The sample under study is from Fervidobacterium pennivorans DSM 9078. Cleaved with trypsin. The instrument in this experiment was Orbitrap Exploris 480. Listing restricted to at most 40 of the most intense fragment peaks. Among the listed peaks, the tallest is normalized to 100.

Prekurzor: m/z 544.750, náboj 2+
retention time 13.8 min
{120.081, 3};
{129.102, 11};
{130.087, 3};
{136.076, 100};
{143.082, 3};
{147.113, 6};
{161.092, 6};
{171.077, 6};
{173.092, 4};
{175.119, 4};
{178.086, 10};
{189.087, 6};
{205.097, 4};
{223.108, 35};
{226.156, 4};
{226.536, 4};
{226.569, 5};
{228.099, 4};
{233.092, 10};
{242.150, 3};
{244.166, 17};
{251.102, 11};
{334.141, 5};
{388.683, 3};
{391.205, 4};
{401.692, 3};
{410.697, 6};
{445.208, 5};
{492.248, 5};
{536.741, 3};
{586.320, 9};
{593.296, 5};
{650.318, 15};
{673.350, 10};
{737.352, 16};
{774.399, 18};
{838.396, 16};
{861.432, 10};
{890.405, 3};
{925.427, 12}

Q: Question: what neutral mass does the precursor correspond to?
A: Using (m/z − 1.00728) × 2, the mass is 1087.485 Da.

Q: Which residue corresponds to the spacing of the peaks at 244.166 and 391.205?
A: The gap amounts to 147.039; the matching residue is methionine (M) with oxidation at residue mass 147.035.

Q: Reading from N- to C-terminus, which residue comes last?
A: Lysine, symbol K.

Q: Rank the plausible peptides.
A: YSTSGTTM(ox)PK
Assignment confidence: 99%
Other contenders: n/a

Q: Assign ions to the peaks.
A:
  129.102 y1-H2O
  130.087 y1-NH3
  136.076 Y immonium
  147.113 y1
  161.092 int. ST-CO
  171.077 int. ST-H2O
  189.087 int. ST
  223.108 a2
  226.156 y2-H2O
  233.092 b2-H2O
  244.166 y2
  251.102 b2
  334.141 b3-H2O
  391.205 y3
  410.697 y8-H2O++
  492.248 y4
  586.320 y6-CH4SO
  593.296 y5
  650.318 y6
  673.350 y7-CH4SO
  737.352 y7
  774.399 y8-CH4SO
  838.396 y8
  861.432 y9-CH4SO
  925.427 y9

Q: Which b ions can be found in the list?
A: b2.